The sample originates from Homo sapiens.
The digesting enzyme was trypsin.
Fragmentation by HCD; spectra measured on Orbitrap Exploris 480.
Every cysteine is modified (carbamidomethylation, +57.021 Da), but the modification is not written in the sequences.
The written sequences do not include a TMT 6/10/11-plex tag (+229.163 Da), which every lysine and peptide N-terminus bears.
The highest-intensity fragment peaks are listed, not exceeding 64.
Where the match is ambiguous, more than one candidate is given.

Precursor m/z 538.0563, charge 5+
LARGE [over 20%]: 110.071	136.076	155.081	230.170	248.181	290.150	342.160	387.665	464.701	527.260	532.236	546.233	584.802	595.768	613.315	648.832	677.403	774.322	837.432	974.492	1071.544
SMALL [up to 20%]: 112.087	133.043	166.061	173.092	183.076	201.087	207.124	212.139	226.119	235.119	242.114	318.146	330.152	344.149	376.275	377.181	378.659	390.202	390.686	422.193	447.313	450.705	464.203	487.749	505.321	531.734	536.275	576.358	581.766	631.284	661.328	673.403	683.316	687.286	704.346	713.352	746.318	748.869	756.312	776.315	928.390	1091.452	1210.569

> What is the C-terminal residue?
E, glutamate.

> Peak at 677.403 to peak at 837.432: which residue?
The residue mass of cysteine (C) with carbamidomethylation is 160.031, which matches the gap of 160.029.

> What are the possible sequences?
1) CHCSPGYVAEAGPPHCTAKE (confident, 99%)

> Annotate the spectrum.
464.701: b6++ | 546.233: b7++ | 584.802: y8++ | 774.322: b4 | 136.076: Imm-Y | 387.665: b4++ | 837.432: y5 | 1071.544: y7 | 230.170: intact tag | 110.071: Imm-H | 155.081: int(PG) | 595.768: b8++ | 677.403: y4 | 613.315: y9++ | 648.832: y10++ | 974.492: y6 | 527.260: b2 | 687.286: b3 | 487.749: y6++ | 536.275: y7++ | 576.358: y3 | 505.321: y2 | 173.092: int(TA) | 704.346: y11-H2O++ | 235.119: int(PH) | 201.087: int(AE) | 344.149: b3++ | 928.390: b6 | 748.869: y12++ | 318.146: int(PGY) | 390.202: b1 | 713.352: y11++ | 631.284: b9++ | 378.659: b4-H2O++ | 1091.452: b7 | 756.312: b4-H2O | 133.043: Imm-C(cam) | 183.076: int(AE-H2O) | 226.119: int(AGP) | 207.124: int(PH-CO) | 242.114: int(SPG)

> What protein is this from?
Latent-transforming growth factor beta-binding protein 2 (LTBP2, Q14767), residues 1802 to 1821.